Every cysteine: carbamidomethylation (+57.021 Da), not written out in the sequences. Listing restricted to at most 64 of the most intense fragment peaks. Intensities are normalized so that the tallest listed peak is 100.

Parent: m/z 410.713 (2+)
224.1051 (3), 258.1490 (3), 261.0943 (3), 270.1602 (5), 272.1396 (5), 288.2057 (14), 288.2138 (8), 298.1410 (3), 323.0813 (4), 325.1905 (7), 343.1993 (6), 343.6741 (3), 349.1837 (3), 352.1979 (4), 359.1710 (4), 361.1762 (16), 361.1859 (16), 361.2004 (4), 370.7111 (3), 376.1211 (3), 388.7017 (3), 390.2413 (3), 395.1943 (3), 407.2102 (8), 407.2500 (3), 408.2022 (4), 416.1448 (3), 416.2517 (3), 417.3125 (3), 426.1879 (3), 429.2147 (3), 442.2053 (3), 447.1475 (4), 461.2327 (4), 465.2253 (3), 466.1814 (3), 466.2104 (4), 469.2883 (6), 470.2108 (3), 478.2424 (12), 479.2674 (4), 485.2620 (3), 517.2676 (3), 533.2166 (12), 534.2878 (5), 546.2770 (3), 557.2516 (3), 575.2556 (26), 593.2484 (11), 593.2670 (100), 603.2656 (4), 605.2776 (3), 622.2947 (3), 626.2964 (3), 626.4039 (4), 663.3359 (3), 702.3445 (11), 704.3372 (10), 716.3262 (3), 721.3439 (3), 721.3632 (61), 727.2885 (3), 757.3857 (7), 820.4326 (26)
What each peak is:
y(4): 478.2424
y(5) +D: 593.2670
y(6) +K: 721.3632
y(6)^2: 361.1859
b(3) +VKD: 343.1993
y(2)-18: 258.1490
y(5)-18: 575.2556
y(6)-17: 704.3372
b(3)-18: 325.1905
precursor: 820.4326
internal-ME: 261.0943
Top hit: VKDAMEK
ID confidence: 75%
Lower-ranked matches: nothing close
Observed mass: 819.411 Da

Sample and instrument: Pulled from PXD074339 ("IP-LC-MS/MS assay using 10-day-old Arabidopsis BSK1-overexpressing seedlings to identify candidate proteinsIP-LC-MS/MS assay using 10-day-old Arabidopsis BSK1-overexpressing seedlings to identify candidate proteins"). Taxon: Arabidopsis thaliana. The digesting enzyme was trypsin. Instrument = timsTOF Pro; fragmentation = CID.